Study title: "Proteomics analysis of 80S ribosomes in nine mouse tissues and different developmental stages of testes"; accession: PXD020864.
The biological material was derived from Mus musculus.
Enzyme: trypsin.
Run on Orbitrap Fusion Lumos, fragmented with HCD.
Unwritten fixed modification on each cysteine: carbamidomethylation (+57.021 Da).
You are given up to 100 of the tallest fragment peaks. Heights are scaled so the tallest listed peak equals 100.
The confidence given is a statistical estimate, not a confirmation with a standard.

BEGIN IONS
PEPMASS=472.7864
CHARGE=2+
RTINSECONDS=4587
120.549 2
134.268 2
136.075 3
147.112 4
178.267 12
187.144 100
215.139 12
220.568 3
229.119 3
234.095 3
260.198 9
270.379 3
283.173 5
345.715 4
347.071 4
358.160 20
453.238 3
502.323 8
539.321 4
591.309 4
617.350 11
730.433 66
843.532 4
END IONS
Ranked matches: {"TILDELLK": "99%"}
Error: -0.8 ppm
Explained intensity: 80%
Bonds covered: 5 of 7
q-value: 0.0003
Protein match: UDP-glucuronosyltransferase (Ugt2b34, Q8K154)
Location: 43-50
Protein's organism: Mus musculus
Residues the ladder does not order: T1-I2, E5-L6
Ion assignments:
y1 +K	147.112
y2 +L	260.198
y4 +EL	502.323
y5 +D	617.350
y6 +L	730.433
b2 +TI	215.139
a2	187.144
LD internal	229.119
LDE internal	358.160